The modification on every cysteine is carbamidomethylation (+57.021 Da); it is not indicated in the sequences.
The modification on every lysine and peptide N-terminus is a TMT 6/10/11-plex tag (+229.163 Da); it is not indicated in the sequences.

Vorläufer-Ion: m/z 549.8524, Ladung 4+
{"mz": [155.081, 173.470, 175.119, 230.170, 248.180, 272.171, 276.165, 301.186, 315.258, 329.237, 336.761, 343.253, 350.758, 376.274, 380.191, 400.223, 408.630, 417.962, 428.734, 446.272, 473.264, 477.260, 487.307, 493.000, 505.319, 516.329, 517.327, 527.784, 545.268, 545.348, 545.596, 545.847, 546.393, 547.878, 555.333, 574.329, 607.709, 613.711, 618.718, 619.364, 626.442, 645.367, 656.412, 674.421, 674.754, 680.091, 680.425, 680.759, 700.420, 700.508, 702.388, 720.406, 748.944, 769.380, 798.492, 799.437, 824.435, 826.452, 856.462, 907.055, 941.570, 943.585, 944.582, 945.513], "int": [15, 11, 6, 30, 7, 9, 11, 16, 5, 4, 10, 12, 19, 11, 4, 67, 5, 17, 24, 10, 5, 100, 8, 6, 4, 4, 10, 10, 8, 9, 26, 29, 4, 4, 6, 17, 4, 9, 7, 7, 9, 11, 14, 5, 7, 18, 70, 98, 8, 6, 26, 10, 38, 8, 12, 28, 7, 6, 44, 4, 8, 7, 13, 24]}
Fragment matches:
y1 +K 376.27
y2 +E 505.32
y3 +N 619.36
y4 +T 720.41
y6 +PQ 945.51
y6^2+ 473.26
y8^2+ +PK 700.42
y9^2+ +P 748.94
y10^3+ +K 618.72
b1 +L 343.25
b2 +K 700.51
b2^2+ 350.76
b5^2+ +PPK 626.44
b5^3+ 417.96
b7^3+ +PQ 493.00
b10^3+ +TNE 607.71
y2-H2O 487.31
y4-H2O 702.39
a1 315.26
precursor-H2O^4+ 545.35
precursor-NH3^4+ 545.60
int PKPQ 680.43
intact tag 230.17
precursor-NH3^4+ isotope 545.85
Sequence: LKPPKPQTNEK - confident
Matched intensity: 37% | Taxon: Chaetomium thermophilum | Order taken from the database: P4-K5, P6-Q7

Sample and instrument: The sample under study is from Thermochaetoides thermophila. Sample conditions: strain: CGMCC 3.17990; material: mycelium; medium: CCM medium; time: 3 days growth; temperature: 30, 50 and 55 °C mixed in one TMT set; fraction: 7. Peptides were generated by digestion with trypsin. Fragmentation by HCD; spectra measured on Q Exactive Plus.